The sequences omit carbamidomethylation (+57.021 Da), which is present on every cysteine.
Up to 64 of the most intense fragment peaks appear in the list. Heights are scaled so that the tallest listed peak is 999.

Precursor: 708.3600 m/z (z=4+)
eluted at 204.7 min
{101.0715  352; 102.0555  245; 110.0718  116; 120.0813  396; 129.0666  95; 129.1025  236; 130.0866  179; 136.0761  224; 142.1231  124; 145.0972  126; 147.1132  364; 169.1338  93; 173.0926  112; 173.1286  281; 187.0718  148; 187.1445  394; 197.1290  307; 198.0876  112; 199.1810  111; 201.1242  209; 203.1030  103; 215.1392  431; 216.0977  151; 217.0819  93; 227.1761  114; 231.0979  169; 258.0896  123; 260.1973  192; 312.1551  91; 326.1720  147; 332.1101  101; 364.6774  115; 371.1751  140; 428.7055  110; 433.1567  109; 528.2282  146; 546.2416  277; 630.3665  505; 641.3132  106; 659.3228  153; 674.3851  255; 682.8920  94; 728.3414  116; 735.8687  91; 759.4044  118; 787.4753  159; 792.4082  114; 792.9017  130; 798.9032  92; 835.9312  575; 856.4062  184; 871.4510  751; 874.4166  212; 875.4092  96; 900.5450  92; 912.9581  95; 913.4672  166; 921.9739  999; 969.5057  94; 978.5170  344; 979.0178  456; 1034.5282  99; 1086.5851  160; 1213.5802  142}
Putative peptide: ITESDLSQLTASIRAPSGNEEPCLLK picked at isotope +1
Certainty: 90%
Other candidates: none
Chemical formula: C119H201N33O44S
Bond coverage: 14 of 25
Source protein: Filamin-C (FLNC, Q14315)
Position in protein: 1969-1994
Protein's organism: Homo sapiens
Neutral mass: 2829.411 Da (M+1 peak)
Order not fixed by the main ion series: I1-T2, E3-D5, S7-Q8, R14-E20, P22-C23
Ions assigned: 101.0715 immonium Q | 102.0555 immonium E | 129.1025 y1-H2O | 130.0866 y1-NH3 | 145.0972 int TA-CO | 147.1132 y1 | 173.0926 int TA | 173.1286 int LS-CO | 187.1445 y3^2+ | 197.1290 b2-H2O | 198.0876 int SQ-H2O | 199.1810 int LL-CO | 201.1242 int LS | 203.1030 int TE-CO | 215.1392 b2 | 216.0977 int SQ | 217.0819 int ES | 227.1761 int LL | 231.0979 int TE | 258.0896 int PC | 260.1973 y2 | 326.1720 b3-H2O | 332.1101 int ESD | 371.1751 int PCL | 433.1567 int TESD | 528.2282 b5-H2O | 546.2416 b5 | 630.3665 y5 | 641.3132 b6-H2O | 659.3228 b6 | 728.3414 b7-H2O | 735.8687 y13^2+ | 759.4044 y6 | 792.4082 y14^2+ | 835.9312 y15^2+ | 856.4062 b8-H2O | 871.4510 y16^2+ | 874.4166 b8 | 913.4672 y17-NH3^2+ | 921.9739 y17^2+ | 978.5170 y18^2+ | 979.0178 y18^2+ 13C

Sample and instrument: Sampled organism(s): Homo sapiens. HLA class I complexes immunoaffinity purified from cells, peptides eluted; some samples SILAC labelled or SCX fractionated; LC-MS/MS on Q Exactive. Sample details: material: cells; extract: HLA class I bound peptides (immunoprecipitation); fraction: SCX fraction 2. Fragmented using HCD.